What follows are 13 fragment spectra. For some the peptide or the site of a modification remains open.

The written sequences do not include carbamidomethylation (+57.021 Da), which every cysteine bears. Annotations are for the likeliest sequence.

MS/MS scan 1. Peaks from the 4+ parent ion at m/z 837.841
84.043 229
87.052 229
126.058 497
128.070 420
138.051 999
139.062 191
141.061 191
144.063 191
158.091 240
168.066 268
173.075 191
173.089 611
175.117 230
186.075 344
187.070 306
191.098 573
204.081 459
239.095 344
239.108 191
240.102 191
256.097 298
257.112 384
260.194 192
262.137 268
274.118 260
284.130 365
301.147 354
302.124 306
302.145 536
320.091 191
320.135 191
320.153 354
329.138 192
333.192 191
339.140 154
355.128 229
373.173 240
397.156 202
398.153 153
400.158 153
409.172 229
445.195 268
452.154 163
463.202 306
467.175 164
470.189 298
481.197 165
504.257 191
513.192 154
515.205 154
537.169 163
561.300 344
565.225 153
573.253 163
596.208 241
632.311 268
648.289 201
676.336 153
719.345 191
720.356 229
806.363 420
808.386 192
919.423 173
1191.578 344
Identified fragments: no ion series assigned
Peptide matches: unknown

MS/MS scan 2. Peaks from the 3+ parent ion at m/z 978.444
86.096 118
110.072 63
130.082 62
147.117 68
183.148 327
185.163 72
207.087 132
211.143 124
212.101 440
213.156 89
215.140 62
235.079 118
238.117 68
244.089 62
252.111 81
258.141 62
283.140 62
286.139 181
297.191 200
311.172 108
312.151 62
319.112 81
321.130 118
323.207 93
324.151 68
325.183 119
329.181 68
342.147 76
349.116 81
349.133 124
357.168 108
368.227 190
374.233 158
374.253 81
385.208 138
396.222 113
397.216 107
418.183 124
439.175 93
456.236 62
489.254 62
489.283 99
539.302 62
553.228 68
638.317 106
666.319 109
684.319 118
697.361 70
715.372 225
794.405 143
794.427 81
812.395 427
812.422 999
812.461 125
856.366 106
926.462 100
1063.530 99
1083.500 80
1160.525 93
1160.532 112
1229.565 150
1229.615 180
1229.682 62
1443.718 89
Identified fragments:
1083.500  y8
666.319  b6
926.462  b8
638.317  a6
86.096  Imm-L/I
Peptide matches:
* TSSFDKIFVFEGVDDYPVYDEWM[Oxidation]K (low, 40%)
* LTFDGDHLETIENM[Oxidation]DNNRQFGFFR picked at isotope +1 (very low, 10%)
* other (low, 50%)
The fragments do not clearly separate these candidates.

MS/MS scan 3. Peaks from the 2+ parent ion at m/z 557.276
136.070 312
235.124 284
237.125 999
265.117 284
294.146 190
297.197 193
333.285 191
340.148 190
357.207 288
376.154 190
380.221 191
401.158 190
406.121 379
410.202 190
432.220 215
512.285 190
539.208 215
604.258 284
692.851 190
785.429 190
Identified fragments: no ion series assigned
Peptide matches: no peptide assigned

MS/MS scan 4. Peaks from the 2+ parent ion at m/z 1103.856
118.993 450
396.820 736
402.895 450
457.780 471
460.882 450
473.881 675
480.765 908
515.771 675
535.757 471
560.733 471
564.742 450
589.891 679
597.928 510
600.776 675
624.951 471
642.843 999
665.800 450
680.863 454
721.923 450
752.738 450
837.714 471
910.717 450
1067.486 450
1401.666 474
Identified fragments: no ion series assigned
Peptide matches: no confident match

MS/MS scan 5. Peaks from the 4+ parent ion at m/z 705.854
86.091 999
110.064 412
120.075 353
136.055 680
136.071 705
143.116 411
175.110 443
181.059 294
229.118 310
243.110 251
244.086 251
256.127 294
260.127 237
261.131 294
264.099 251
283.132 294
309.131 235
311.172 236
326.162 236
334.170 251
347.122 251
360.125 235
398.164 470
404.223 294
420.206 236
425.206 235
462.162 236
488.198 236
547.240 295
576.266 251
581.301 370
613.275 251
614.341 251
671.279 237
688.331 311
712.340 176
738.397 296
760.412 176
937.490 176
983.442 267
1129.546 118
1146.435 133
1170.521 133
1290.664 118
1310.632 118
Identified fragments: no ion series assigned
Peptide matches: unidentified

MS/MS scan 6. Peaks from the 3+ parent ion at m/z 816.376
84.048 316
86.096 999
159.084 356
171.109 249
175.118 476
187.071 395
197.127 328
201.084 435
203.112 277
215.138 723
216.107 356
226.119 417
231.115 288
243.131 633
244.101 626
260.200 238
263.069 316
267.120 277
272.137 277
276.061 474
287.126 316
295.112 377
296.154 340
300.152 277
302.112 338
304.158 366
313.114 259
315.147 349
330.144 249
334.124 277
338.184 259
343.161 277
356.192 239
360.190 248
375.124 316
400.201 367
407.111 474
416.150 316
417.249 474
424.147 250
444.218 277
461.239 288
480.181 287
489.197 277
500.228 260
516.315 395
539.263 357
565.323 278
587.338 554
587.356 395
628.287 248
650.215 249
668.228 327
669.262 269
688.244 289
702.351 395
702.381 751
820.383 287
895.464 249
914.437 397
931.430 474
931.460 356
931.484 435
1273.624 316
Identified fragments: no ion series assigned
Peptide matches: unassigned

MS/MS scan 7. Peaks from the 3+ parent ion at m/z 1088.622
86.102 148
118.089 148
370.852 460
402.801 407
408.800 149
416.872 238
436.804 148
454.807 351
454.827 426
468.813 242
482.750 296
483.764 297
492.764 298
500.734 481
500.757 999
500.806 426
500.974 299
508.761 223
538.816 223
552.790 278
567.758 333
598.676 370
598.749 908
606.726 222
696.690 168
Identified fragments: no ion series assigned
Peptide matches: no reliable match

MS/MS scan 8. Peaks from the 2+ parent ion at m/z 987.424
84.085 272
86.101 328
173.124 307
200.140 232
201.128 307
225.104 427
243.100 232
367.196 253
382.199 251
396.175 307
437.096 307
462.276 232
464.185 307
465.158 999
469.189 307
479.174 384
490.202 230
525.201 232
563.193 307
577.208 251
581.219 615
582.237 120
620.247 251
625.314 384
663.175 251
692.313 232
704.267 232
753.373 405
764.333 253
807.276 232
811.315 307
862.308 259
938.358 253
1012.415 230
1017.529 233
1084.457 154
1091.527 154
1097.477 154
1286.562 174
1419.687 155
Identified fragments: no ion series assigned
Peptide matches: unknown

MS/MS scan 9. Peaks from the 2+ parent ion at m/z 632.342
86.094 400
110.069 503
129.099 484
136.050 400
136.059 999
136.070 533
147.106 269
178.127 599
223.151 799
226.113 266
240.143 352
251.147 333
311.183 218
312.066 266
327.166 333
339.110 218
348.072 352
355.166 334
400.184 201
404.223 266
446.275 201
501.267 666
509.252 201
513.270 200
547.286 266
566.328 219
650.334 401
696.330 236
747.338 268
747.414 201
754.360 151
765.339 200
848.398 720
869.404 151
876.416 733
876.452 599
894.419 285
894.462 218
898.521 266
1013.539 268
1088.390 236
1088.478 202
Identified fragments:
501.267  y5
1013.539  y10
251.147  b2
650.334  b6
223.151  a2
400.184  int. DGLN
86.094  Imm-L/I
110.069  Imm-H
Peptide matches:
* HIDGLNLPGAEK (low, 40%)
* other (low, 60%)

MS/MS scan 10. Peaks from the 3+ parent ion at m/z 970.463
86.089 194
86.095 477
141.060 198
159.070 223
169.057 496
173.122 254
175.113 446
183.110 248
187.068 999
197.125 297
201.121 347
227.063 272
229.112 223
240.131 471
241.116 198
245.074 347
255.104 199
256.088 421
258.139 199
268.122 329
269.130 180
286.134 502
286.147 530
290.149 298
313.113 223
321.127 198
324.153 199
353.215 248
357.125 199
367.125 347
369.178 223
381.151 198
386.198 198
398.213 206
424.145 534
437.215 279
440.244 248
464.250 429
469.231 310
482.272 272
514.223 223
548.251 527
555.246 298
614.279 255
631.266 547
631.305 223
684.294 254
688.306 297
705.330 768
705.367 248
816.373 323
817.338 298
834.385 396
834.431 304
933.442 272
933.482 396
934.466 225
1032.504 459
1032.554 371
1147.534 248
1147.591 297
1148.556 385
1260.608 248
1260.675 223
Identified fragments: no ion series assigned
Peptide matches: unknown

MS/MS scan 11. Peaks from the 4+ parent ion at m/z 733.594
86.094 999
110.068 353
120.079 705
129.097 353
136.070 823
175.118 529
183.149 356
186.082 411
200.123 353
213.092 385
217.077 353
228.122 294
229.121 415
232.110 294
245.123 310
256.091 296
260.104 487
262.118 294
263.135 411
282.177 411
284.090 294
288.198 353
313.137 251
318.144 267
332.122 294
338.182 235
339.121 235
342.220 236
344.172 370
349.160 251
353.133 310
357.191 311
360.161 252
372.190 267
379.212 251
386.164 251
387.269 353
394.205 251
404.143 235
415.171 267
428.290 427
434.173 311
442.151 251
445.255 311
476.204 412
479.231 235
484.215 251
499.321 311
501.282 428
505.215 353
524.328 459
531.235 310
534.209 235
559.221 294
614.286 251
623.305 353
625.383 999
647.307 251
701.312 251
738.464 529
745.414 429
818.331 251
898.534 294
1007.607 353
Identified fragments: no ion series assigned
Peptide matches: no reliable match

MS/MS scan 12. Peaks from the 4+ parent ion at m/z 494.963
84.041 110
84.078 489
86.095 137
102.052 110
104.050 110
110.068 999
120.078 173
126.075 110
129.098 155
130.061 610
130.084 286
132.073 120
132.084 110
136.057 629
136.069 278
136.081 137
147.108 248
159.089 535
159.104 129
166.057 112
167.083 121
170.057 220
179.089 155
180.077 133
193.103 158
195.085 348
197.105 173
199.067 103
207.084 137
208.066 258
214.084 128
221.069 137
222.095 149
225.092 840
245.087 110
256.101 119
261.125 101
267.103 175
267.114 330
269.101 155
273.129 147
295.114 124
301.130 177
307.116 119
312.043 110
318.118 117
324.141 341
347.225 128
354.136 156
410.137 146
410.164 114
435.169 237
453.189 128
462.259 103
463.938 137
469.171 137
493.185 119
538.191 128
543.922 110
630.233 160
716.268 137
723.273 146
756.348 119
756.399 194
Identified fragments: no ion series assigned
Peptide matches: no confident match

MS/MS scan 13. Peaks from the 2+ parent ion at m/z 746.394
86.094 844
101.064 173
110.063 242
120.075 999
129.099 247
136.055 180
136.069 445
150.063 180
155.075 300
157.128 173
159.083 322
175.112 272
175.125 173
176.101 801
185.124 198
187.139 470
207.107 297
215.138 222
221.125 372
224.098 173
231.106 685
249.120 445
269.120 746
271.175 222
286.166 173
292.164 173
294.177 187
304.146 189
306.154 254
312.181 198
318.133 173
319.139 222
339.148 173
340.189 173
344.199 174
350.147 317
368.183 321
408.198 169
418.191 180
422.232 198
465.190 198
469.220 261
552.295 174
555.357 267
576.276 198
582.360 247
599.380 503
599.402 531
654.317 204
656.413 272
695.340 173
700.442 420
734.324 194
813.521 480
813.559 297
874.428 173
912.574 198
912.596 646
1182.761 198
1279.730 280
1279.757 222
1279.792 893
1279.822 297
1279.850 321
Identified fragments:
695.340  b7
86.094  Imm-L/I
Peptide matches:
* NPAQGNLSGIFAFR (low, 45%)
* other (low, 55%)

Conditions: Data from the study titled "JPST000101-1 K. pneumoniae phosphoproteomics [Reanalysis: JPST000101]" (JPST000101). The sample analysed here came from Klebsiella pneumoniae. Phosphoproteomics of bacteria using a phosphopeptide enrichment protocol designed to identify over 1000 phosphopeptides from a single bacterial sample, used to define serine/threonine phosphorylation motifs. Proteolysis was carried out with trypsin. For these measurements the instrument was TripleTOF 5600.